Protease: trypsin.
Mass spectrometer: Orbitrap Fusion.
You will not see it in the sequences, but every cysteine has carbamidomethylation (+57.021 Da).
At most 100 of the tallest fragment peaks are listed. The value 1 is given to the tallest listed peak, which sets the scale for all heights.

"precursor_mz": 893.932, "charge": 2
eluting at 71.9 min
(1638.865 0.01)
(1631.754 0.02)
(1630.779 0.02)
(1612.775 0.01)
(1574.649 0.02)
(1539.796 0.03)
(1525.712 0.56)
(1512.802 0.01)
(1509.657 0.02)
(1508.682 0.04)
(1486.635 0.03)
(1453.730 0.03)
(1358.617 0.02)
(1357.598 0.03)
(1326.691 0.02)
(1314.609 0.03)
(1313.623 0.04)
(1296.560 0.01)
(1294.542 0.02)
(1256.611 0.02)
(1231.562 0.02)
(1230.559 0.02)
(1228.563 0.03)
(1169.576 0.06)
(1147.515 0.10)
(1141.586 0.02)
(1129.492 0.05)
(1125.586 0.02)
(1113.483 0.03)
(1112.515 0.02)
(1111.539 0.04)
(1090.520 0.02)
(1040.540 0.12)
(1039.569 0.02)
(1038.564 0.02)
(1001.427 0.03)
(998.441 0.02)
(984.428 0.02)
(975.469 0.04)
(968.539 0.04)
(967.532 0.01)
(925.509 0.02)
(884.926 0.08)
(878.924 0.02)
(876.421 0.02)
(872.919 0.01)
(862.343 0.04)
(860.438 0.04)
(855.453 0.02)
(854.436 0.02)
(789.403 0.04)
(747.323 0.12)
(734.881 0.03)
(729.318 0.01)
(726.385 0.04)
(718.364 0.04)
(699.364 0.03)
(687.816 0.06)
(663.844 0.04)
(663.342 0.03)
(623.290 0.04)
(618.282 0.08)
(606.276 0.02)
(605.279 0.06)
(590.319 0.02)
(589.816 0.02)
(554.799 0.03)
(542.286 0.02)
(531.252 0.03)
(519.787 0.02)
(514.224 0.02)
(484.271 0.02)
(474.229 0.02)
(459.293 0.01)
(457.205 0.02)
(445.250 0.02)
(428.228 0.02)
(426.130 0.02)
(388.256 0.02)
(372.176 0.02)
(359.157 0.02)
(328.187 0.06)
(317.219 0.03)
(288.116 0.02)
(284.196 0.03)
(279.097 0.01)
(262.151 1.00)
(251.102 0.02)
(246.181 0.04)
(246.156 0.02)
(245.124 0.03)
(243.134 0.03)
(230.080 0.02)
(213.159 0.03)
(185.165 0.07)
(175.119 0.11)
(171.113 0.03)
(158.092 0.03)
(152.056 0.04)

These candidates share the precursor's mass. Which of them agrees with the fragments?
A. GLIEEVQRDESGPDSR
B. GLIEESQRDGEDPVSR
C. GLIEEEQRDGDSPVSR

The answer is GLIEEVQRDESGPDSR, option A.

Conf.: confident
Annotation: y1-NH3 at 158.092; b2 at 171.113; y1 at 175.119; int IE at 243.134; y2-NH3 at 245.124; y2 at 262.151; b3 at 284.196; int IEE at 372.176; y4-NH3 at 457.205; y4 at 474.229; y5-NH3 at 514.224; y5 at 531.252; b5 at 542.286; y6 at 618.282; y11²⁺ at 623.290; y12²⁺ at 687.816; y7-H2O at 729.318; y7 at 747.323; y8 at 862.343; precursor-H2O²⁺ at 884.926; b8 at 925.509; y9-NH3 at 1001.427; b9 at 1040.540; y10-NH3 at 1129.492; a10 at 1141.586; b10 at 1169.576; y11-NH3 at 1228.563; b11 at 1256.611; b12 at 1313.623; y12-NH3 at 1357.598; y13-NH3 at 1486.635; b14-NH3 at 1508.682; b14 at 1525.712
Probable co-eluting peptide: VIDYM[Oxidation]GDDAAICQAAR, 2+, precursor 892.90. Ions: b2 at 213.159; y2 at 246.156; b3 at 328.187; y4 at 445.250; y5 at 605.279; y6 at 718.364; y7 at 789.403; y8 at 860.438; y9 at 975.469; y11 at 1147.515; y12 at 1294.542